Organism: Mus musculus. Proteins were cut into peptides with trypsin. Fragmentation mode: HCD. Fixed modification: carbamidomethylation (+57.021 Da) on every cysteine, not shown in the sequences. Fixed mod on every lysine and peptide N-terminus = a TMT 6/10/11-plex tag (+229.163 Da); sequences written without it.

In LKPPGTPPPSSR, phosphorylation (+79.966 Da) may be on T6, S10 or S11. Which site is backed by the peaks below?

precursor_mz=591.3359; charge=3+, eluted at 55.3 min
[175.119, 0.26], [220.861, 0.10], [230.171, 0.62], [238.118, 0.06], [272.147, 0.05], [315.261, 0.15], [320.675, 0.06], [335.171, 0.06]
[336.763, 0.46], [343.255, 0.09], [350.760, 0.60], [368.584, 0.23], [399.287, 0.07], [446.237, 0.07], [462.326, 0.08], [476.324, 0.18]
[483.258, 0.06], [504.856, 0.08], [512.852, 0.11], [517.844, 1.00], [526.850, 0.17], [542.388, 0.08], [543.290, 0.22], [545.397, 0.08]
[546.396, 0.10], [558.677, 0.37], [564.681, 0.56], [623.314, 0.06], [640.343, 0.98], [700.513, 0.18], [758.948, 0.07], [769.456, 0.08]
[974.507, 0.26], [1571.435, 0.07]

Result: site T6, LKPPGT[Phospho]PPPSSR. With the modification on T6 there is a fit to y4 at 446.237, y5 at 543.290 and y6 at 640.343; with it on S10 there is not. For y4 at 446.237, y5 at 543.290 and y6 at 640.343, T6 gives a match and placement on S11 gives none.

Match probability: 0.99
Assignments: [(517.844, "b6-H3PO4++"), (640.343, "y6"), (230.171, "intact tag"), (350.760, "b2++"), (558.677, "parent-H3PO4+++"), (974.507, "y10-H3PO4"), (175.119, "y1"), (543.290, "y5"), (700.513, "b2"), (476.324, "b5++"), (315.261, "a1"), (343.255, "b1"), (399.287, "b3++"), (446.237, "y4"), (320.675, "y6++"), (623.314, "y6-NH3"), (272.147, "y5++")]